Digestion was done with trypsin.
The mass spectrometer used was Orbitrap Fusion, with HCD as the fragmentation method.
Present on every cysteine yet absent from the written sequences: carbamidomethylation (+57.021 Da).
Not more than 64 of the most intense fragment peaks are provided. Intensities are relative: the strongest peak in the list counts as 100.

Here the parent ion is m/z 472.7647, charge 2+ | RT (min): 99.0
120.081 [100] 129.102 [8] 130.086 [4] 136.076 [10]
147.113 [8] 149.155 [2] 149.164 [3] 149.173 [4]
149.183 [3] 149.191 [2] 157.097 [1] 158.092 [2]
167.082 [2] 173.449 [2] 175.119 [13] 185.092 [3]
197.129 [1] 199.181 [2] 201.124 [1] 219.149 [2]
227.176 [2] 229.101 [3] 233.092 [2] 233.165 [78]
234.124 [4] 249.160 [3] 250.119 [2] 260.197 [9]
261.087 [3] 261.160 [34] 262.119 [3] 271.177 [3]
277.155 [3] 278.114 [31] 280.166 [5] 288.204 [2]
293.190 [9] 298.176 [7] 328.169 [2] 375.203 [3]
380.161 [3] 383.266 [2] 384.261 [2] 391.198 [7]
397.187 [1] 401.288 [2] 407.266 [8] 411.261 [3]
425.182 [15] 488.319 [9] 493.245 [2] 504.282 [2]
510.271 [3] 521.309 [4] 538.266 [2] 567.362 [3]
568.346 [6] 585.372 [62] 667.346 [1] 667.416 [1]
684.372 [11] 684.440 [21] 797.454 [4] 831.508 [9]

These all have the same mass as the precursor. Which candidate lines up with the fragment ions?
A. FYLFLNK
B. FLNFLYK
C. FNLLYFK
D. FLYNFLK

The answer is FLYNFLK, option D. The b and y ions that match come to 5 for A, 5 for B, 4 for C and 8 for D.

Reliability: 0.99
Fragment annotation:
120.081 immonium F
129.102 y1-H2O
130.086 y1-NH3
136.076 immonium Y
147.113 y1
233.165 a2
234.124 NF-CO internal
249.160 LY-CO internal
250.119 YN-CO internal
260.197 y2
261.160 b2
262.119 NF internal
277.155 LY internal
278.114 YN internal
375.203 NFL internal
391.198 LYN internal
407.266 y3
425.182 YNF internal
504.282 y4-NH3
510.271 a4
521.309 y4
538.266 b4
667.346 y5-NH3
684.372 y5
797.454 y6
Further peaks fit a co-eluting peptide: IFVPSLLR [z=2] - y1 175.119, y2 288.204, y3 401.288, y4 488.319, y5 585.372, y6 684.440, y7 831.508